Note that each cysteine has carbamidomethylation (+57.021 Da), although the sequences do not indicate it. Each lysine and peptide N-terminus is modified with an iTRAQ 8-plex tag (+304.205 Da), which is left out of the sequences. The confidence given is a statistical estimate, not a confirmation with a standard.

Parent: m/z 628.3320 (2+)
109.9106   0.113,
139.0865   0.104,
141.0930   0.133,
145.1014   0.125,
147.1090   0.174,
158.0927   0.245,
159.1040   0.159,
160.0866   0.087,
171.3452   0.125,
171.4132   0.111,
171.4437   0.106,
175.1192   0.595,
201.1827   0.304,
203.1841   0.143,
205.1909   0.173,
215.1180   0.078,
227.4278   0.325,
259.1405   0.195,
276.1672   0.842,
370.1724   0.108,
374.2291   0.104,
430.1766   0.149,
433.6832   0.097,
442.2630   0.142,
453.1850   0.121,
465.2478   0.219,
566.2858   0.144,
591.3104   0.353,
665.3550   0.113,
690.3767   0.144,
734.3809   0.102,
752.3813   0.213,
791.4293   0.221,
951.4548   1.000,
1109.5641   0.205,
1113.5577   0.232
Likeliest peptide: CTVSVETR (99%)
Modifications: only the fixed ones; Calculated mass: 1254.6545 Da; Precursor neutral mass: 1254.649 Da; Order taken from the database: V5-E6
Peak annotations:
158.0927	y1-NH3
175.1192	y1
259.1405	y2-NH3
276.1672	y2
465.2478	b1
566.2858	b2
591.3104	y5
665.3550	b3
690.3767	y6
734.3809	b4-H2O
752.3813	b4
791.4293	y7

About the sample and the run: Sample species: Capra hircus. Sample details: strain: Anhui white goat; material: ovary; itraq mix: prepubertal and pubertal ovaries. The proteins had been digested by trypsin. Recorded on Q Exactive HF.